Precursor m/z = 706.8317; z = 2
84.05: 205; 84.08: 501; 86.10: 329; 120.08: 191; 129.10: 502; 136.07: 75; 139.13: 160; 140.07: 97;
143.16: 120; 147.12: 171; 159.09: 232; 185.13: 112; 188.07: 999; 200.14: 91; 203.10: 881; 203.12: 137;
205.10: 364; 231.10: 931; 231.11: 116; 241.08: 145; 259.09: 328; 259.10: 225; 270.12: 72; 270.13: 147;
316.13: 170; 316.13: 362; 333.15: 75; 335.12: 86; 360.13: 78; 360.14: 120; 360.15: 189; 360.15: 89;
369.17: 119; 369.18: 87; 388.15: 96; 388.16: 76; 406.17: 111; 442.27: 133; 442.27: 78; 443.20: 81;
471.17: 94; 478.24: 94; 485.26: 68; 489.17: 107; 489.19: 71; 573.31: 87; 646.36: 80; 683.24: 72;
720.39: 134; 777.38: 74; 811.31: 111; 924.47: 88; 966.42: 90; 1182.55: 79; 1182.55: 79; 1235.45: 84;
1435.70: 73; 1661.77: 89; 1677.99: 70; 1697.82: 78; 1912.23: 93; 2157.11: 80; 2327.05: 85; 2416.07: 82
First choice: TEEEFMKALEW - very high, 99%
Formula: C64H93N13O21S
Theoretical neutral mass: 1411.6330 Da
Mass error: +11.2 ppm
Share of listed intensity explained: 42%
Taxon: Homo sapiens
Order taken from the database: T1-E2, K7-A8, L9-E10
Labelled peaks: 231.10 b(2), 203.10 a(2), 84.08 imm. K-NH3, 205.10 y(1), 86.10 imm. L/I, 159.09 imm. W, 84.05 imm. E-H2O, 120.08 imm. F, 316.13 y(2)-H2O, 442.27 int(KALE), 360.14 b(3), 471.17 b(4)-H2O, 966.42 b(8), 924.47 y(7), 646.36 y(5), 1182.55 y(9), 777.38 y(6), 489.19 b(4)

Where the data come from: Organism(s): Homo sapiens. Conditions of this sample: strain: LCL 721.220; material: B-lymphoblast cell line; genotype: HLA-B*44:02 with tapasin; extract: MHC class I immunoaffinity purified peptides, acid eluted; fraction: 7. The analysis was done without digesting the sample with a protease. The experiment used TripleTOF 5600 as its mass spectrometer.